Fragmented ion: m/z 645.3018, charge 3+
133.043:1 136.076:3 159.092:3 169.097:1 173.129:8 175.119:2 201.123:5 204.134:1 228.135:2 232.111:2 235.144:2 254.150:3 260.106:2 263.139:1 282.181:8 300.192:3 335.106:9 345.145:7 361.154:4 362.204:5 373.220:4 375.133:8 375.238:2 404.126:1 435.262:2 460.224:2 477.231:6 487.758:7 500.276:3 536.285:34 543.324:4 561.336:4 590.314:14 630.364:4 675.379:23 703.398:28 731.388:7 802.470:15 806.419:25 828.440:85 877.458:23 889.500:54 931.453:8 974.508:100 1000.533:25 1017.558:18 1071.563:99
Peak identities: 175.119 y1 | 375.238 y3 | 561.336 y5 | 675.379 y6 | 806.419 y7 | 877.458 y8 | 974.508 y9 | 487.758 y9(2+) | 1071.563 y10 | 536.285 y10(2+) | 201.123 b2 | 361.154 b3 | 460.224 b4 | 543.324 y5-H2O | 173.129 a2 | 169.097 internal PA | 232.111 internal VC(cam)-CO | 260.106 internal VC(cam) | 282.181 internal VSL-H2O | 300.192 internal VSL | 375.133 internal C(cam)VD | 404.126 internal DC(cam)Q | 133.043 imm C(cam)
Sequence: TVC(cam)VDC(cam)QPPAMNSVSLR, 99%
Modifications: carbamidomethylation on C3 and carbamidomethylation on C6
Bond coverage: 11 of 16
Neutral mass: 1932.884 Da
Specificity: one end was not made by the enzyme
Order not fixed by the main ion series: T1-V2, D5-Q7, S13-V14, S15-L16

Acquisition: This one is from Homo sapiens. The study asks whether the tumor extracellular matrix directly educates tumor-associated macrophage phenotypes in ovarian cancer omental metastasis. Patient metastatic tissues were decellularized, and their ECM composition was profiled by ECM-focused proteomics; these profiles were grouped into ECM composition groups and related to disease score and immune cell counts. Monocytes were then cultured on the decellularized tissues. Sample details: clinical group: ovarian cancer metastasis; extract: ECM enrichment, urea solubilization, trypsin digest. enzyme=trypsin. Instrument for these spectra: Q Exactive.